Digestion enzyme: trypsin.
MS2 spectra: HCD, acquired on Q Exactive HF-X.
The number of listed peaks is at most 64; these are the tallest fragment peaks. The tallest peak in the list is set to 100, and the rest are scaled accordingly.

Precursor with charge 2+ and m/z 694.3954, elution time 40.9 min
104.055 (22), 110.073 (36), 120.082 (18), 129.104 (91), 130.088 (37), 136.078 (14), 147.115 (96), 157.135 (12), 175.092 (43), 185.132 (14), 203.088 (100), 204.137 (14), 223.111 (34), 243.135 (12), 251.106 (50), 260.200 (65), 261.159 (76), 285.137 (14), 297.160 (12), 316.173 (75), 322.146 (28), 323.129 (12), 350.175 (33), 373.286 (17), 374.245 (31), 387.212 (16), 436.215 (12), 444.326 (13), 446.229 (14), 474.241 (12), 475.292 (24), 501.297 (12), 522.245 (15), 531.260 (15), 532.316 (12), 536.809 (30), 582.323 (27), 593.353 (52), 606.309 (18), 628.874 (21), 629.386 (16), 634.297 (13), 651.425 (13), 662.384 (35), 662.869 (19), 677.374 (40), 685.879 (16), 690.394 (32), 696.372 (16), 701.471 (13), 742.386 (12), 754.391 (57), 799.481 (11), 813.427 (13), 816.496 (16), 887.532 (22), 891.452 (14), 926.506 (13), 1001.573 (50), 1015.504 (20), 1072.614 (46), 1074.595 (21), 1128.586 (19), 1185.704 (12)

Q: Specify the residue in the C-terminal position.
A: It is lysine (K).

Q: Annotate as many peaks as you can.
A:
147.12	y1
260.20	y2
373.29	y3
444.33	y4
701.47	y6
816.50	y7
887.53	y8
1001.57	y9
501.30	y9++
1072.61	y10
536.81	y10++
1185.70	y11
593.35	y11++
628.87	y12++
203.09	b2
316.17	b3
387.21	b4
1015.50	b10
1128.59	b11
129.10	y1-H2O
130.09	y1-NH3
175.09	a2
685.88	parent-NH3++
157.14	internal-AL-CO
185.13	internal-AL
104.06	imm M

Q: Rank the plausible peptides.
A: MALANADKEAILK
Probability correct: 99%

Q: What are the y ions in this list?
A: y1, y2, y3, y4, y6, y7, y8, y9, y10, y11 and y12.

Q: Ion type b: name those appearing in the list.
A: b2, b3, b4, b10 and b11.

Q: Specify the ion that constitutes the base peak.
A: The ion at m/z 203.088 is b2, corresponding to the first 2 residues (MA), charge 1+.